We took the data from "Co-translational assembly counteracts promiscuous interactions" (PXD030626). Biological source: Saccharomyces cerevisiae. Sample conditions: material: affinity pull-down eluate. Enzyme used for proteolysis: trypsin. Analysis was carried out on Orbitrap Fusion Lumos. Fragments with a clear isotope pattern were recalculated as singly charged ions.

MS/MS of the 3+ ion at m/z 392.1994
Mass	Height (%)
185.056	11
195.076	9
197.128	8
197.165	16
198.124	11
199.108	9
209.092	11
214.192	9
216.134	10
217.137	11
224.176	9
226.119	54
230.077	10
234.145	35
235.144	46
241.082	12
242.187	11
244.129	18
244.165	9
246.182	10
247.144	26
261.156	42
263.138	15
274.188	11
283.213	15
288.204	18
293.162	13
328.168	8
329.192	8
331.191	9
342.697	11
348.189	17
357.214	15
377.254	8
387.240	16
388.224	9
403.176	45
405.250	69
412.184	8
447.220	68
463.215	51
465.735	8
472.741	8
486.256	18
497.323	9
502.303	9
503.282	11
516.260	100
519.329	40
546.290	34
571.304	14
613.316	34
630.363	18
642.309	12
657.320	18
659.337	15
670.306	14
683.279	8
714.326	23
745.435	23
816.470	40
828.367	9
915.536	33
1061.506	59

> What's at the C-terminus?
Lysine, written K.

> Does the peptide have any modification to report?
No, none to report.

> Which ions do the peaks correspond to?
y2-H2O 216.134, a2 217.137, y2 234.145, y3 348.189, int MRD 403.176, y4 463.215, y8++ 465.735, b4 516.260, b5 613.316, y6-NH3 642.309, y6 659.337, y9 1061.506

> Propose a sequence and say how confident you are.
{"LMRDPVDNSK": "99%"}

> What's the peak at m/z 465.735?
The peak at m/z 465.735 is assigned to y8++, which represents the last 8 residues (RDPVDNSK), charge 2+.

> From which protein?
Topoisomerase 1-associated factor 2 (TOF2, Q02208), residues 626 to 635.

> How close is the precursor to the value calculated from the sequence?
Error -4.1 ppm vs. calculated m/z 392.2010.

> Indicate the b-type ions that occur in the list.
b4 and b5.